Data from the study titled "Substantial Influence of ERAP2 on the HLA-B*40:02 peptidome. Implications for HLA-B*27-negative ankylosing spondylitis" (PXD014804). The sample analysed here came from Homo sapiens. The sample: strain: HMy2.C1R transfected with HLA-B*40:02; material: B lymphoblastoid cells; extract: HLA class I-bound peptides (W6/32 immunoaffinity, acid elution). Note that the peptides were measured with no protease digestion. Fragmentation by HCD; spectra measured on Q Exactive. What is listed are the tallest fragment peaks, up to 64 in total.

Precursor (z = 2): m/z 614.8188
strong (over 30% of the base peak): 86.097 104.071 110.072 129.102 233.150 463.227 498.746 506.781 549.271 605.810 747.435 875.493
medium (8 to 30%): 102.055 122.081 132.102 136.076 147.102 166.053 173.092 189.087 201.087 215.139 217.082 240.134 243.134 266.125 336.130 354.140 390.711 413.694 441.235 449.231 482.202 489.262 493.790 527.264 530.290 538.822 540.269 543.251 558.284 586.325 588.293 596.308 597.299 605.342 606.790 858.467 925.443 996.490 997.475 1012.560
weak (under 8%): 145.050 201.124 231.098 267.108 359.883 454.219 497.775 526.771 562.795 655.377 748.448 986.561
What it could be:
- SEHQSRTVATL: confident
Mods: none
Chemical formula: C50H85N17O19
Error: +1.9 ppm
Matched intensity: 62%
Cleavages seen: 7 of 10
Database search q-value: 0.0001
Peak identities: immonium L/I (86.097), immonium E (102.055), immonium H (110.072), y1 (132.102), internal AT (173.092), a2 (189.087), internal TV (201.124), y2-H2O (215.139), b2 (217.082), y2 (233.150), internal HQ (266.125), internal EH (267.108), b3-H2O (336.130), b3 (354.140), b7 2+ (413.694), b8-H2O 2+ (454.219), b8 2+ (463.227), b4 (482.202), y9-H2O 2+ (497.775), b9 2+ (498.746), y9 2+ (506.781), b10-H2O 2+ (540.269), b10 2+ (549.271), y10-NH3 2+ (562.795), p-H2O 2+ (605.810), y7 (747.435), y8-NH3 (858.467), y8 (875.493), b8 (925.443), b9 (996.490), y9 (1012.560)